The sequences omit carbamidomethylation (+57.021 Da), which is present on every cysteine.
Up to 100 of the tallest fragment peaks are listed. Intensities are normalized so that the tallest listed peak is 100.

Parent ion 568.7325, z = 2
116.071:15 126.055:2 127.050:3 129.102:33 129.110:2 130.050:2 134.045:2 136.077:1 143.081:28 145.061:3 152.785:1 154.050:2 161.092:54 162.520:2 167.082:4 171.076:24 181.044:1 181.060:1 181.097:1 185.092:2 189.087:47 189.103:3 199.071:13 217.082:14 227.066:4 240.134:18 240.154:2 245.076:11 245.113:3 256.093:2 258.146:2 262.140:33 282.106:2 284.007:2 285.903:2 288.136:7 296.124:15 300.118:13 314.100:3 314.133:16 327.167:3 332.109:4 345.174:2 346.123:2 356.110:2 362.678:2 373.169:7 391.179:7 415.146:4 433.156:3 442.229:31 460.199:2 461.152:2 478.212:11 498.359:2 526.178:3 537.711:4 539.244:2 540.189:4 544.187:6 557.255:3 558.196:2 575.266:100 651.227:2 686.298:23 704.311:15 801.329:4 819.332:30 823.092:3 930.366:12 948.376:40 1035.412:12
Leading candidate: TSEDEPSEKD (99%)
PTMs: none
Elemental formula: C44H69N11O24
Calculated mass: 1135.4517 Da
Explained intensity: 81%
Bond coverage: 9 of 9
Species: Homo sapiens
Measured neutral mass: 1135.450 Da
Assigned peaks: 575.266 [y5] | 161.092 [a2] | 189.087 [b2] | 948.376 [y8] | 262.140 [y2] | 442.229 [internal PSEK] | 819.332 [y7] | 171.076 [b2-H2O] | 686.298 [y6-H2O] | 240.134 [internal EK-H2O] | 314.133 [internal EPS] | 704.311 [y6] | 296.124 [internal EPS-H2O] | 217.082 [internal SE] | 199.071 [internal SE-H2O] | 300.118 [b3-H2O] | 1035.412 [y9] | 930.366 [y8-H2O] | 245.076 [internal ED] | 478.212 [y4] | 373.169 [y3-H2O] | 391.179 [y3] | 288.136 [y5^2] | 544.187 [b5-H2O] | 332.109 [internal SED] | 227.066 [internal ED-H2O] | 801.329 [y7-H2O] | 167.082 [internal PS-H2O] | 415.146 [b4-H2O] | 314.100 [internal SED-H2O] | 433.156 [b4] | 327.167 [internal SEK-H2O] | 557.255 [y5-H2O] | 245.113 [y2-NH3] | 460.199 [y4-H2O] | 185.092 [internal PS] | 461.152 [internal SEDE] | 345.174 [internal SEK] | 134.045 [y1] | 258.146 [internal EK]

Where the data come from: Organism: Homo sapiens. The data were collected using HCD fragmentation.